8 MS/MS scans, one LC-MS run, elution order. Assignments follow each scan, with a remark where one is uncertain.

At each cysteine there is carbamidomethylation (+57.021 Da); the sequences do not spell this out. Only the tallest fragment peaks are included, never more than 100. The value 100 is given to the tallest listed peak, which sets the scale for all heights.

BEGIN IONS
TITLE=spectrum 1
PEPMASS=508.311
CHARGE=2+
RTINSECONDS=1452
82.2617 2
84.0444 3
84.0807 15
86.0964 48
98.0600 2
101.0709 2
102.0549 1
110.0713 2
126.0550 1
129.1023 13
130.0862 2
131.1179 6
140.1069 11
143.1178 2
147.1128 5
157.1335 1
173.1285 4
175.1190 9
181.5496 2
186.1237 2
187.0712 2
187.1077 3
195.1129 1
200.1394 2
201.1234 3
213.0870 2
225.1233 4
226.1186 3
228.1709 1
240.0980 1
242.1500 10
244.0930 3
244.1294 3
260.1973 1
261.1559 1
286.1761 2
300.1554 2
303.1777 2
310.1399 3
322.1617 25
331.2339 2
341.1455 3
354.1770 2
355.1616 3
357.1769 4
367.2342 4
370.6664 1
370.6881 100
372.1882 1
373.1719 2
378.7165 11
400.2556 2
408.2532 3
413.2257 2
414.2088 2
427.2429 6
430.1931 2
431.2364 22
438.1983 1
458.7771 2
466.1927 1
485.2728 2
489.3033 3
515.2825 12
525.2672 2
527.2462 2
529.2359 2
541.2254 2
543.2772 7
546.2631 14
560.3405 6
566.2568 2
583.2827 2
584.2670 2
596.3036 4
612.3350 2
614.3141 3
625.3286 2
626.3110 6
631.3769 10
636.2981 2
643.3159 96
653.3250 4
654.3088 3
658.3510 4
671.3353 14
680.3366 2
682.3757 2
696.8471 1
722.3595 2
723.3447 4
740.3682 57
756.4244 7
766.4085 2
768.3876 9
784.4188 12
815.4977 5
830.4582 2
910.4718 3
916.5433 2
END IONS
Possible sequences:
1. VTK(prop)AAGTK(prop)K: weak
Ions assigned:
147.1128 y1
331.2339 y2
489.3033 y4
560.3405 y5
631.3769 y6
815.4977 y7
408.2532 y7 2+
916.5433 y8
458.7771 y8 2+
201.1234 b2
129.1023 y1-H2O
130.0862 y1-NH3
367.2342 b3-H2O
173.1285 a2
84.0807 imm(K-NH3)

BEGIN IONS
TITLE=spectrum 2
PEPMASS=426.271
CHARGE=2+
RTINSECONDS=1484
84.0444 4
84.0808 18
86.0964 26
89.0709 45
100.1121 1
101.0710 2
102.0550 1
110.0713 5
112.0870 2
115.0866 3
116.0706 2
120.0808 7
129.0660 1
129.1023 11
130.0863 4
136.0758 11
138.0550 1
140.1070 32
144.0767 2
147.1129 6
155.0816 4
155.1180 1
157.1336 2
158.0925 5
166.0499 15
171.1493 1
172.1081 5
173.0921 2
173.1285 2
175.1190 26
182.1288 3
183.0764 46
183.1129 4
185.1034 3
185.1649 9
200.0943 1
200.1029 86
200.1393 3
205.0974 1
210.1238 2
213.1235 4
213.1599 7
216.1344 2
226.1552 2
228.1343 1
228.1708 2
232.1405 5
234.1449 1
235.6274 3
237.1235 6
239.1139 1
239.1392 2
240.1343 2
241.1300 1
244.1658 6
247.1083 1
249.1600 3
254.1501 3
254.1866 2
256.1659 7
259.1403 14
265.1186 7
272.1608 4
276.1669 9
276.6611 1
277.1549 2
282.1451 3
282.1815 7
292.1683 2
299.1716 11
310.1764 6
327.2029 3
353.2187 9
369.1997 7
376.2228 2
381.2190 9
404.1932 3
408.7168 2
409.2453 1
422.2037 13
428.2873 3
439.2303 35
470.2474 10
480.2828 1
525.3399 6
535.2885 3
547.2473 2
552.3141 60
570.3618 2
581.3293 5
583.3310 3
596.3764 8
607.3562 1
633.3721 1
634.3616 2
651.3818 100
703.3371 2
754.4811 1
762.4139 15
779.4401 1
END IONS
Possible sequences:
1. AK(prop)APK(prop)PK: weak
Ions assigned:
147.1129 y1
244.1658 y2
428.2873 y3
525.3399 y4
596.3764 y5
256.1659 b2
327.2029 b3
353.2187 b6 2+
129.1023 y1-H2O
130.0863 y1-NH3
226.1552 y2-H2O
239.1392 b2-NH3
310.1764 b3-NH3
228.1708 a2
84.0808 imm(K-NH3)

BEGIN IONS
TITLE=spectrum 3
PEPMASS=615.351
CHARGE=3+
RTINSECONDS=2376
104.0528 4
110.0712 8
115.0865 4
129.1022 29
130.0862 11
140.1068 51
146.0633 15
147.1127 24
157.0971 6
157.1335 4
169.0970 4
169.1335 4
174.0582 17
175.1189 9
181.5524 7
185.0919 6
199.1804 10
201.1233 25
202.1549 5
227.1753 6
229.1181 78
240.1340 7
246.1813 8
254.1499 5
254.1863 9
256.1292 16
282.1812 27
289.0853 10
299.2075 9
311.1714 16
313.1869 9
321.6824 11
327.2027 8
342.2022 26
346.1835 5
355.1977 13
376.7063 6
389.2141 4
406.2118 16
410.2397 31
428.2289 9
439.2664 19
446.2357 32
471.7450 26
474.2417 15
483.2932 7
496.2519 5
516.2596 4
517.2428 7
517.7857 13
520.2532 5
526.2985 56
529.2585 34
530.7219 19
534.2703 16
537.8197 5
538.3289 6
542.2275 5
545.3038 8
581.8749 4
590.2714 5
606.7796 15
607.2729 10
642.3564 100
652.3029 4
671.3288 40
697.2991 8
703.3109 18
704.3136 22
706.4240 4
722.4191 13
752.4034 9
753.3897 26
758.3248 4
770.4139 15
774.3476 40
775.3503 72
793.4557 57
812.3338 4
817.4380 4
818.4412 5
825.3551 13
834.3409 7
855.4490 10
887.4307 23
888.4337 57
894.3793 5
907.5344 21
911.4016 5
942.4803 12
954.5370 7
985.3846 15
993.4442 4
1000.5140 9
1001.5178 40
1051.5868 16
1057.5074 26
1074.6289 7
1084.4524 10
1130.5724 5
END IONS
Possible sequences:
1. SPAVKPAAAPK(prop)QPVGGGQK: strong
Matched intensity: 34%
Species: Homo sapiens
Stretches of unproven order: S1-P2, P6-A8, G16-Q18
Ions assigned:
147.1127 y1
389.2141 y4
446.2357 y5
545.3038 y6
642.3564 y7
321.6824 y7 2+
770.4139 y8
954.5370 y9
1051.5868 y10
526.2985 y10 2+
185.0919 b2
256.1292 b3
355.1977 b4
483.2932 b5
722.4191 b8
793.4557 b9
1074.6289 b11
537.8197 b11 2+
129.1022 y1-H2O
130.0862 y1-NH3
753.3897 y8-NH3
517.7857 y10-NH3 2+
157.0971 a2
327.2027 a4
240.1340 internal PAA
254.1499 internal PVG
299.2075 internal AVK
311.1714 internal PAAA
410.2397 internal PK(prop)Q
496.2519 internal PVGGGQ

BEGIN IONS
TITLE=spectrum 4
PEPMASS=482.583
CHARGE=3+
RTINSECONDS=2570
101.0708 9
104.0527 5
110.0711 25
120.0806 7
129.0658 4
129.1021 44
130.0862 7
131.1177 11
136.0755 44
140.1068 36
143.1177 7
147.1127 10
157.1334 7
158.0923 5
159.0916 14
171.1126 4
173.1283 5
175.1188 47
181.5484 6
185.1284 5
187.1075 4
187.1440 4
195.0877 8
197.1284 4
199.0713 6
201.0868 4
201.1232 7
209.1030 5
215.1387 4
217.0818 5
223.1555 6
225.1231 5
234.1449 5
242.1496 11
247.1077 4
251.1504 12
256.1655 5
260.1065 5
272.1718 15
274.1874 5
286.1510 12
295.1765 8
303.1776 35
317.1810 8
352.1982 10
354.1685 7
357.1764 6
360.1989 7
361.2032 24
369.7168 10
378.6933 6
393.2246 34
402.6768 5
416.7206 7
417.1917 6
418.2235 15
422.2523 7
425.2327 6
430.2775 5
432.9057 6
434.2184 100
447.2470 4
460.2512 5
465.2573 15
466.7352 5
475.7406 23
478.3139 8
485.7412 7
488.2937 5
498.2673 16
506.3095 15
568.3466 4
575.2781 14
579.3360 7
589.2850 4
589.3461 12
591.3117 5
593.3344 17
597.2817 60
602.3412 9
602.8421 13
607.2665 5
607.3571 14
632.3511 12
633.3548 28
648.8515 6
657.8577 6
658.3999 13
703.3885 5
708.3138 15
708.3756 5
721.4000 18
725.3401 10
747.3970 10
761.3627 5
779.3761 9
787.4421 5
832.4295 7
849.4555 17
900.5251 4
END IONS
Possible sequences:
1. K(prop)AHLTNQYMQR: weak
2. (prop)-KAHLTNQYMQR: very weak
These differ only in where the modification sits.
Species: Homo sapiens
Ions assigned for the first candidate:
175.1188 y1
303.1776 y2
434.2184 y3
597.2817 y4
725.3401 y5
256.1655 b2
393.2246 b3
506.3095 b4
607.3571 b5
721.4000 b6
361.2032 b6 2+
849.4555 b7
425.2327 b7 2+
158.0923 y1-NH3
286.1510 y2-NH3
417.1917 y3-NH3
708.3138 y5-NH3
488.2937 b4-H2O
589.3461 b5-H2O
295.1765 b5-H2O 2+
703.3885 b6-H2O
352.1982 b6-H2O 2+
832.4295 b7-NH3
416.7206 b7-NH3 2+
157.1334 a1
478.3139 a4
187.1440 internal LT-CO
197.1284 internal LT-H2O
209.1030 internal AH
215.1387 internal LT
223.1555 internal HL-CO
251.1504 internal HL
260.1065 internal MQ
101.0708 imm(Q)
104.0527 imm(M)
110.0711 imm(H)
136.0755 imm(Y)

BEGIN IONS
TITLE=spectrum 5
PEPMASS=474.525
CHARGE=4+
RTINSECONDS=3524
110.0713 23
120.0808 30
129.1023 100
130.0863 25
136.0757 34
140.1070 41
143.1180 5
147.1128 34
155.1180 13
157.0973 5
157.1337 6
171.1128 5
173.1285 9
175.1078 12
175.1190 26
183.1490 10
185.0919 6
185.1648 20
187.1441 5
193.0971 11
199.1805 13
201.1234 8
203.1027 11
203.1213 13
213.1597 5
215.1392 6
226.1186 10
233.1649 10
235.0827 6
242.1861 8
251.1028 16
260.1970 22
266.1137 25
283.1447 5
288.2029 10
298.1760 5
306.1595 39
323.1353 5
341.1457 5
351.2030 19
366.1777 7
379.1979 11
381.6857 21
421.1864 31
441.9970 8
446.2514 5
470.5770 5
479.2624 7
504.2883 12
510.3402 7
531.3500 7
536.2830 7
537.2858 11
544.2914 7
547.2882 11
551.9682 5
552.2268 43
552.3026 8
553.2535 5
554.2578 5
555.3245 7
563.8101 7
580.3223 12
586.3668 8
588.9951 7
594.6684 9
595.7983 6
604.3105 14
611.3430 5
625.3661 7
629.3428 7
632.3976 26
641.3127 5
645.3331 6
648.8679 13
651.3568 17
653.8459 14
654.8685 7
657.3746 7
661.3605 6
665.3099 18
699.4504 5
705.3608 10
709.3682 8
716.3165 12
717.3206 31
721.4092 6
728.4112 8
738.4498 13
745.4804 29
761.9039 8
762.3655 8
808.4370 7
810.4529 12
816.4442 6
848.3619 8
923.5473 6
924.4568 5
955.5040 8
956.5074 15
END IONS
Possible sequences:
1. LKDNKPNYK(prop)LDHIIK: moderate
Ions assigned:
147.1128 y1
260.1970 y2
187.1441 y3 2+
510.3402 y4
625.3661 y5
738.4498 y6
648.8679 y10 2+
551.9682 y13 3+
594.6684 y14 3+
446.2514 y14 4+
242.1861 b2
810.4529 b7
761.9039 b12 2+
129.1023 y1-H2O
130.0863 y1-NH3
955.5040 b8-H2O
110.0713 imm(H)
136.0757 imm(Y)
552.3026 y13 3+ isotope

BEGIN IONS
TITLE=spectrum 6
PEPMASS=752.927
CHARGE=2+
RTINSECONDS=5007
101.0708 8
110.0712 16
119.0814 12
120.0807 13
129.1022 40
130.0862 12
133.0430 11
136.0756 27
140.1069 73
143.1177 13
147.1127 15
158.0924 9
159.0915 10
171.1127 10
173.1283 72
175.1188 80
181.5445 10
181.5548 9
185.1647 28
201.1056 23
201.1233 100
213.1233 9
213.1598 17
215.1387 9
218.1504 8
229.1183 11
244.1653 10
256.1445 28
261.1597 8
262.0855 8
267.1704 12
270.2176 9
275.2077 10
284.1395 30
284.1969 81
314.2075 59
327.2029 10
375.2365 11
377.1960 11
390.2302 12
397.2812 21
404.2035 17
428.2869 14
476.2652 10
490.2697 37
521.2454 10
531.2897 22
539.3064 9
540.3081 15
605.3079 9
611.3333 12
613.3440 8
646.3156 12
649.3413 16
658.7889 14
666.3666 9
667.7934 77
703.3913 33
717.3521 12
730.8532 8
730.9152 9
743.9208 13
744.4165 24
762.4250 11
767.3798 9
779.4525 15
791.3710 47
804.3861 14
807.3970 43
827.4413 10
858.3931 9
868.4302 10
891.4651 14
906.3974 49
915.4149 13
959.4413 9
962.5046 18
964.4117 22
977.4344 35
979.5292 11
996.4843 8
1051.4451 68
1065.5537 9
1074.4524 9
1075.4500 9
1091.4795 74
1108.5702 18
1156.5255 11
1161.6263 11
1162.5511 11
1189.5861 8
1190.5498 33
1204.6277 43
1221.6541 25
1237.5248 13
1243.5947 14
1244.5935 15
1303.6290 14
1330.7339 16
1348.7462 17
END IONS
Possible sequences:
1. VK(prop)LEAEIATYRR: strong
Matched intensity: 26%
Species: Homo sapiens
Stretches of unproven order: A5-E6, A8-R11
Ions assigned:
175.1188 y1
666.3666 y5
779.4525 y6
390.2302 y6 2+
979.5292 y8
490.2697 y8 2+
1108.5702 y9
1221.6541 y10
611.3333 y10 2+
703.3913 y11 2+
284.1969 b2
397.2812 b3
1330.7339 b11
158.0924 y1-NH3
649.3413 y5-NH3
762.4250 y6-NH3
891.4651 y7-NH3
962.5046 y8-NH3
1204.6277 y10-NH3
267.1704 b2-NH3
743.9208 precursor-H2O 2+
744.4165 precursor-NH3 2+
136.0756 imm(Y)

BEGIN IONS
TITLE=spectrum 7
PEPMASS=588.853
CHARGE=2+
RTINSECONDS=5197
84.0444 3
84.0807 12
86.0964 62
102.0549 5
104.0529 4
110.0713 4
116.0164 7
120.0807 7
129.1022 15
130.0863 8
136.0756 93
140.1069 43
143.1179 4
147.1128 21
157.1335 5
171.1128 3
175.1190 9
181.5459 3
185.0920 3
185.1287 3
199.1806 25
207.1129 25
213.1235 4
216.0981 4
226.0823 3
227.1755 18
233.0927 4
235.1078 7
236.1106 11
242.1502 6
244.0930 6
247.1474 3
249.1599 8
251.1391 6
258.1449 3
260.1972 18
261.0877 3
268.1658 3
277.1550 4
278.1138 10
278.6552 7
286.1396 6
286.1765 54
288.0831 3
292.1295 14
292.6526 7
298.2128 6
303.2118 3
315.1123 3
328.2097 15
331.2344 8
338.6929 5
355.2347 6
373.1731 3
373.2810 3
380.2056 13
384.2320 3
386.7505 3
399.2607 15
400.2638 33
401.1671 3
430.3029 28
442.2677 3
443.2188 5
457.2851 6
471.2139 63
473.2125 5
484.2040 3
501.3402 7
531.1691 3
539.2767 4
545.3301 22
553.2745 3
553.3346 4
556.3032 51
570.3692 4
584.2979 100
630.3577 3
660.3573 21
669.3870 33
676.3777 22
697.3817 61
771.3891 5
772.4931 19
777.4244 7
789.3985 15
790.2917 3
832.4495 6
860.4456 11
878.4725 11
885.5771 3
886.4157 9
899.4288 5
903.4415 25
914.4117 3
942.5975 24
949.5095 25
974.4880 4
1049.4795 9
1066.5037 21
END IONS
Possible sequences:
1. AYGLK(prop)SGLK(prop)K: strong
Matched intensity: 29%
Species: Homo sapiens
Stretches of unproven order: K5-S6, G7-L8
Ions assigned:
147.1128 y1
331.2344 y2
501.3402 y4
772.4931 y6
386.7505 y6 2+
885.5771 y7
942.5975 y8
553.3346 y9 2+
235.1078 b2
292.1295 b3
129.1022 y1-H2O
130.0863 y1-NH3
286.1765 y5-NH3 2+
207.1129 a2
258.1449 internal SGL
355.2347 internal GLK(prop)
442.2677 internal GLK(prop)S
84.0807 imm(K-NH3)
86.0964 imm(L/I)
136.0756 imm(Y)

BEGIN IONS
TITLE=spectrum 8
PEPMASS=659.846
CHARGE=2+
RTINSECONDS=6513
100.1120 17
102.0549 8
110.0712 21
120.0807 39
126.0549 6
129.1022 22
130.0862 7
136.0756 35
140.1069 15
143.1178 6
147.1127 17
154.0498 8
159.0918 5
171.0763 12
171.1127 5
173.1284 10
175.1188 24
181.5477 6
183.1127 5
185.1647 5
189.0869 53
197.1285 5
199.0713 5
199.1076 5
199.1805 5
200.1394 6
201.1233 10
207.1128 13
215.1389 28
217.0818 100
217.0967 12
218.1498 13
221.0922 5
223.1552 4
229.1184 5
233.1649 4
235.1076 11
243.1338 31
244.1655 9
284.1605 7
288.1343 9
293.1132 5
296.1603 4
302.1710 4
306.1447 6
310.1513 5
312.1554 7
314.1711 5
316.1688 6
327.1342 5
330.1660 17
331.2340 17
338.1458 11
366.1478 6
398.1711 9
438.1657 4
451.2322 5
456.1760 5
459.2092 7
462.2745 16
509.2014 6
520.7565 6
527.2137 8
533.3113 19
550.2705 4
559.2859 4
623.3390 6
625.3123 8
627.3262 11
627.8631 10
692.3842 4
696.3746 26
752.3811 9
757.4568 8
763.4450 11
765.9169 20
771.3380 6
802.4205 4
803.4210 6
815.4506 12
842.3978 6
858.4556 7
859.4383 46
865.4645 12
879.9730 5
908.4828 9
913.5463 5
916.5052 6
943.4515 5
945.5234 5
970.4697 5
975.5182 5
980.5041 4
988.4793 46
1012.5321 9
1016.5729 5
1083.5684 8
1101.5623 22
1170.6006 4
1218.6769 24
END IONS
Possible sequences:
1. FSAFLEK(prop)EYK as its M+1 isotope: weak
Ions assigned:
147.1127 y1
623.3390 y4
752.3811 y5
865.4645 y6
1012.5321 y7
1083.5684 y8
1170.6006 y9
235.1076 b2
306.1447 b3
129.1022 y1-H2O
130.0862 y1-NH3
217.0967 b2-H2O
288.1343 b3-H2O
207.1128 a2
102.0549 imm(E)
120.0807 imm(F)
136.0756 imm(Y)

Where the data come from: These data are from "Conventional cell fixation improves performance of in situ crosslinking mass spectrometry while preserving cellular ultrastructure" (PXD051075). The study covers Escherichia coli and Homo sapiens. Recorded for this sample: strain: A549; material: cells; treatment: 4% formaldehyde fixation; dose: 1 mM labeling reagent; time: 30 min labeling; medium: Ham's F-12K with 10% FBS. For digestion, trypsin was used. Acquisition details: instrument Orbitrap Eclipse, fragmentation HCD.